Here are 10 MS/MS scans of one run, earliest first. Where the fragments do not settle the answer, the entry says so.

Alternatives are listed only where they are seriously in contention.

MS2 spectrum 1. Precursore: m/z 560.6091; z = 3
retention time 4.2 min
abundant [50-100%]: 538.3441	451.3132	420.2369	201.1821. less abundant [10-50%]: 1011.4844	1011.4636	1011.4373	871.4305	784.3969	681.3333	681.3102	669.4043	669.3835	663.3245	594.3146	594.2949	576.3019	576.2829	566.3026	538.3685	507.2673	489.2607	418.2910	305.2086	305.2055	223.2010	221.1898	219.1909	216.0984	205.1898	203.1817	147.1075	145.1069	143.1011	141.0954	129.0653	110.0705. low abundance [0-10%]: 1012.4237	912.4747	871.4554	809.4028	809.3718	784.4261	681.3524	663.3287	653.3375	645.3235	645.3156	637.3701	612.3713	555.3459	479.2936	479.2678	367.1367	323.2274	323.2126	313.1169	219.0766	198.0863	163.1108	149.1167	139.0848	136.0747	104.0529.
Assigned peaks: 451.3132 y1; 538.3441 y2; 669.3835 y3; 784.4261 y4; 871.4554 y5; 420.2369 b1; 507.2673 b2; 594.2949 b3; 681.3333 b4; 809.4028 b5; 1011.4636 b7; 489.2607 b2-H2O; 576.3019 b3-H2O; 663.3245 b4-H2O; 479.2678 a2; 566.3026 a3; 653.3375 a4; 198.0863 internal SQ-H2O; 216.0984 internal SQ; 219.0766 internal MS; 104.0529 imm M; 305.2086 intact tag
Shortlist:
* (itraq8)-DSSSQSDMSK(itraq8) (0.99)
Mods: an iTRAQ 8-plex tag on the N-terminus and an iTRAQ 8-plex tag on K10

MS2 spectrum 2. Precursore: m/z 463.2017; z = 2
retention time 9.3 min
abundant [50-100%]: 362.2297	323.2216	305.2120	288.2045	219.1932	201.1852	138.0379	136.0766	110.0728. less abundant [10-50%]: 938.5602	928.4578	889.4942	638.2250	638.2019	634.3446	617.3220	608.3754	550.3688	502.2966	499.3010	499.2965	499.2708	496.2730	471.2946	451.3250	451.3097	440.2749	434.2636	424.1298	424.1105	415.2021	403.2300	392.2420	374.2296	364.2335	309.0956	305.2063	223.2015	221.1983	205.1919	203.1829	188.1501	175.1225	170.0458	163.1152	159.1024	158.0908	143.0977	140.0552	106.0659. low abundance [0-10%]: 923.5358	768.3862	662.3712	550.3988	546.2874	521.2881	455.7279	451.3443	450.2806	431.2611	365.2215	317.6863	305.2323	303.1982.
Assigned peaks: 288.2045 y2; 638.2250 b5; 158.0908 y1-NH3
Shortlist:
* (ac)-M(ox)TEAM(ox)IR (0.60)
* something else (0.40)

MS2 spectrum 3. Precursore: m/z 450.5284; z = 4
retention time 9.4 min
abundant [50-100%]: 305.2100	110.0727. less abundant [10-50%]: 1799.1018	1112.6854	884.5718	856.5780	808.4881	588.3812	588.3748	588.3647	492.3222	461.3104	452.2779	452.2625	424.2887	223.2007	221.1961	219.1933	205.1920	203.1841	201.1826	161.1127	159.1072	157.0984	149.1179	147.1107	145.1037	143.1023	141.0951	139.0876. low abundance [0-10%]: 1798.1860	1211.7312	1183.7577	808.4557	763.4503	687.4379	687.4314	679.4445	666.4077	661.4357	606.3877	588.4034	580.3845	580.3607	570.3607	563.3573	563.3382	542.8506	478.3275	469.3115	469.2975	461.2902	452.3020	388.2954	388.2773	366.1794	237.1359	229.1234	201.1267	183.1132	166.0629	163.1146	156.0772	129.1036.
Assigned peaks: 588.3748 y2; 687.4379 y3; 452.2779 b1; 884.5718 b2; 492.3222 b3++; 1112.6854 b4; 1211.7312 b5; 606.3877 b5++; 570.3607 y2-H2O; 666.4077 b6-NH3++; 424.2887 a1; 856.5780 a2; 1183.7577 a5; 110.0727 imm H; 305.2100 intact tag
Shortlist:
* (itraq8)-FK(itraq8)VEVHK(itraq8) (0.98)
Mods: an iTRAQ 8-plex tag on the N-terminus, an iTRAQ 8-plex tag on K2 and an iTRAQ 8-plex tag on K7

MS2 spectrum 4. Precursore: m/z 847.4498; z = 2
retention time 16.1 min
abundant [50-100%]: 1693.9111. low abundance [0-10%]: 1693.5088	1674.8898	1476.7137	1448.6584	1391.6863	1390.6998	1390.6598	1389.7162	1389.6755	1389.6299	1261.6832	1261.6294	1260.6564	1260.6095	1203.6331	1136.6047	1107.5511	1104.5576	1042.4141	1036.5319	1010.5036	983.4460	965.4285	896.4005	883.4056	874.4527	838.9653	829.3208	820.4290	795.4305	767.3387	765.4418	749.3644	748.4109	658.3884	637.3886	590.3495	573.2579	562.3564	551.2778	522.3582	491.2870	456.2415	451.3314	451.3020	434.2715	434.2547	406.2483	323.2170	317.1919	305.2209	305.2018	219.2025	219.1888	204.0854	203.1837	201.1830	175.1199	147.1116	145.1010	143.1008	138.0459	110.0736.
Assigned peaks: 175.1199 y1; 317.1919 y3; 658.3884 y6; 874.4527 y8; 1104.5576 y10; 1203.6331 y11; 1260.6564 y12; 434.2547 b1; 590.3495 b3; 820.4290 b5; 562.3564 a3
Shortlist:
* (itraq8)-EGVTESEVIEAAR (0.90)
Mods: an iTRAQ 8-plex tag on the N-terminus

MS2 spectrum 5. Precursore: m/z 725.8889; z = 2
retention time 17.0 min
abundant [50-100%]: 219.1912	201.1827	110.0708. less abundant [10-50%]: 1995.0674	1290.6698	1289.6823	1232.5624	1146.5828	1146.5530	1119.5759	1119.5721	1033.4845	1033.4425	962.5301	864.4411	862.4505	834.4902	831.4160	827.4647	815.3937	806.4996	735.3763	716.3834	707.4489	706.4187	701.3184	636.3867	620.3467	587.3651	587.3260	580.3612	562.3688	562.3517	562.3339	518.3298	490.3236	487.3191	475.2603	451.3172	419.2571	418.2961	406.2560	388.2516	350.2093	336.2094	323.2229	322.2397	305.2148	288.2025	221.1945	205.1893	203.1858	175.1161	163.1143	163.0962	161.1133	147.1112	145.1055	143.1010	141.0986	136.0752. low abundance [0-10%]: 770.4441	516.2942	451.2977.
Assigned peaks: 175.1161 y1; 288.2025 y2; 716.3834 y6; 831.4160 y7; 1033.4845 y9; 418.2961 b1; 620.3467 b3; 735.3763 b4; 864.4411 b5; 487.3191 b2-H2O
Shortlist:
* (itraq8)-LSDDEVAELR (0.90)
Mods: an iTRAQ 8-plex tag on the N-terminus

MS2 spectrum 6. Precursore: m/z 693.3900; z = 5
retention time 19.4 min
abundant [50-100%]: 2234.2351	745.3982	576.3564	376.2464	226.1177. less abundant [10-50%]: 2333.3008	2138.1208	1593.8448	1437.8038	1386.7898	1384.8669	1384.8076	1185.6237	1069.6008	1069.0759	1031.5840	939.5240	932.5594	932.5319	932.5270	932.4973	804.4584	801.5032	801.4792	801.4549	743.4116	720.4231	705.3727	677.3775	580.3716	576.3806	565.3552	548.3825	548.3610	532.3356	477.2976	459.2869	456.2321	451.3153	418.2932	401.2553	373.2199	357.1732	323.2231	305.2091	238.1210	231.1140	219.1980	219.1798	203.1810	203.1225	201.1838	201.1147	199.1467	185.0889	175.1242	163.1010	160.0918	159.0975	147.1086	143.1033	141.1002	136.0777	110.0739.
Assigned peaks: 373.2199 y3; 1437.8038 y10; 939.5240 y14++; 1069.0759 y17++; 2234.2351 y18; 745.3982 y18+++; 2333.3008 y19; 376.2464 b1; 477.2976 b2; 576.3564 b3; 801.4792 b5; 932.5270 b6; 1031.5840 b7; 459.2869 b2-H2O; 1185.6237 b20-NH3++; 548.3610 a3; 136.0777 imm Y
Shortlist:
* (itraq8)-ATVPQMVVVPSATGINRPTYPSSK(itraq8)PTR (0.90)
Mods: an iTRAQ 8-plex tag on the N-terminus and an iTRAQ 8-plex tag on K24

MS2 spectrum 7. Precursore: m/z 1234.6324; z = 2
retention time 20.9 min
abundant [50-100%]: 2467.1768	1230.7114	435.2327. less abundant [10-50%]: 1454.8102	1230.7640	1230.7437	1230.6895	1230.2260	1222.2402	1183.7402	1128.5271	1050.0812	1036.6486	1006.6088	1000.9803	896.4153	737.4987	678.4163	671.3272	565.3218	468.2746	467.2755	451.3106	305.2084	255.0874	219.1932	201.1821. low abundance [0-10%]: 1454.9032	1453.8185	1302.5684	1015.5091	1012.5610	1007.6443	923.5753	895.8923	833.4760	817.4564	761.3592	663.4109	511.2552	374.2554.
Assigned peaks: 435.2327 y3; 761.3592 y6; 1128.5271 y9; 1000.9803 y17++; 468.2746 b1; 565.3218 b2; 678.4163 b3
Shortlist:
* (itraq8)-YPIPEGEIHHVMNPDPYR (0.90)
Mods: an iTRAQ 8-plex tag on the N-terminus

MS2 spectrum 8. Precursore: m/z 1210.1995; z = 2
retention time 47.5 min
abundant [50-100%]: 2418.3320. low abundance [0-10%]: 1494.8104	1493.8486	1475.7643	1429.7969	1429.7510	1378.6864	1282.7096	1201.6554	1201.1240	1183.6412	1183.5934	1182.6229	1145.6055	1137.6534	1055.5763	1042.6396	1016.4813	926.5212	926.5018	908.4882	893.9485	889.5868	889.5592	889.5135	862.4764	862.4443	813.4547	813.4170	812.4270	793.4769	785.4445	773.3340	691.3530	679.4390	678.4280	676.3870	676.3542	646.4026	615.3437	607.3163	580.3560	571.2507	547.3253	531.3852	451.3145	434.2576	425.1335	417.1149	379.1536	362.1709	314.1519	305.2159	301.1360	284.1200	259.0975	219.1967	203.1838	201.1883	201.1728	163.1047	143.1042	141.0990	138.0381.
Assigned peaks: 451.3145 y1; 580.3560 y2; 679.4390 y3; 889.5592 y5; 1493.8486 y10; 434.2576 b1; 676.3870 b3; 813.4547 b4; 926.5212 b5; 1055.5763 b6; 1183.6412 b7; 1282.7096 b8; 1429.7510 b9; 862.4764 b12-NH3++; 785.4445 a4; 1201.6554 prec-NH3++; 305.2159 intact tag
Shortlist:
* (itraq8)-ELEHIEQVFTPLVEK(itraq8) (0.99)
Mods: an iTRAQ 8-plex tag on the N-terminus and an iTRAQ 8-plex tag on K15

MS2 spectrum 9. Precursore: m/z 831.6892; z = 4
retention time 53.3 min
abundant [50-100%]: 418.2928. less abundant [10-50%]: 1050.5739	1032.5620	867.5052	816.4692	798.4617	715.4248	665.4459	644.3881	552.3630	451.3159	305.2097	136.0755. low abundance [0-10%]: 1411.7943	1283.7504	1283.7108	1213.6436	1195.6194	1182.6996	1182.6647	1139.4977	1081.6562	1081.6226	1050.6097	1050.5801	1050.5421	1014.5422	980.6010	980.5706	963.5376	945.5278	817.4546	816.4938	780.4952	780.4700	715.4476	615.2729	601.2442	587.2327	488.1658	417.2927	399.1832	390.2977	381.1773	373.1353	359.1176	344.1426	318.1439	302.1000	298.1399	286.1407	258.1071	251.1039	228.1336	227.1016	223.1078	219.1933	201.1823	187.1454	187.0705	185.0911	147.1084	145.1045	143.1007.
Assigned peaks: 451.3159 y1; 552.3630 y2; 665.4459 y3; 780.4700 y4; 867.5052 y5; 980.6010 y6; 1081.6562 y7; 1182.6996 y8; 1283.7504 y9; 1411.7943 y10; 418.2928 b1; 644.3881 b3; 715.4248 b4; 816.4692 b5; 963.5376 b6; 1050.5801 b7; 1213.6436 b8; 798.4617 b5-H2O; 945.5278 b6-H2O; 1032.5620 b7-H2O; 1195.6194 b8-H2O; 390.2977 a1; 187.0705 internal DA; 227.1016 internal PE; 228.1336 internal VQ; 258.1071 internal AGE; 286.1407 internal GEV; 298.1399 internal PEA; 344.1426 internal LDD; 359.1176 internal DDAG; 373.1353 internal DAGE; 399.1832 internal PEAT; 136.0755 imm Y; 305.2097 intact tag
Shortlist:
* (itraq8)-LPEATFSYLDDAGEVQTTTISDLTK(itraq8) (0.99)
Mods: an iTRAQ 8-plex tag on the N-terminus and an iTRAQ 8-plex tag on K25

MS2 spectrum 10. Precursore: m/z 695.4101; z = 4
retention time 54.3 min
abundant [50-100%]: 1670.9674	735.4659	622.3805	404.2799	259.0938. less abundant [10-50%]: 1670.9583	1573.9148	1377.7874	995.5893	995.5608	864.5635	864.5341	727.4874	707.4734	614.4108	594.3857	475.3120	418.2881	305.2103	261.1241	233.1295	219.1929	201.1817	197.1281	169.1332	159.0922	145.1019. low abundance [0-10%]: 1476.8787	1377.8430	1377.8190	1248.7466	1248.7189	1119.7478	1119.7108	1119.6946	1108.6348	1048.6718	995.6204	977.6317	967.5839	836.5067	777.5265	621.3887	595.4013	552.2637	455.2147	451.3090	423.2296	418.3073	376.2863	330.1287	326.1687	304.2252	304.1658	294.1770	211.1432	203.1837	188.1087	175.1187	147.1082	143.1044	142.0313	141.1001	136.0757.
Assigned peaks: 175.1187 y1; 777.5265 y4; 864.5635 y5; 977.6317 y6; 1048.6718 y7; 1119.7108 y8; 1248.7466 y9; 1377.7874 y10; 1476.8787 y11; 1573.9148 y12; 1670.9674 y13; 475.3120 b2; 622.3805 b3; 735.4659 b4; 995.5893 b6; 594.3857 a3; 707.4734 a4; 967.5839 a6; 169.1332 internal PV-CO; 197.1281 internal PV; 211.1432 internal LP; 233.1295 internal PY-CO; 259.0938 internal EE; 261.1241 internal PY; 326.1687 internal PVE; 330.1287 internal EEA; 455.2147 internal PVEE; 552.2637 internal PPVEE; 136.0757 imm Y; 305.2103 intact tag
Shortlist:
* (itraq8)-LGFLPYLPPVEEAAISGLK(itraq8)R (0.99)
Mods: an iTRAQ 8-plex tag on the N-terminus and an iTRAQ 8-plex tag on K19

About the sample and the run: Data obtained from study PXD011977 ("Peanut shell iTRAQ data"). The sample was taken from Arachis hypogaea. Recorded for this sample: run type: fraction series; material: shell; extract: high-pH reversed-phase peptide fraction; itraq channels: mixed treatment conditions. Enzymatic digestion was performed using trypsin. The instrument was TripleTOF 5600.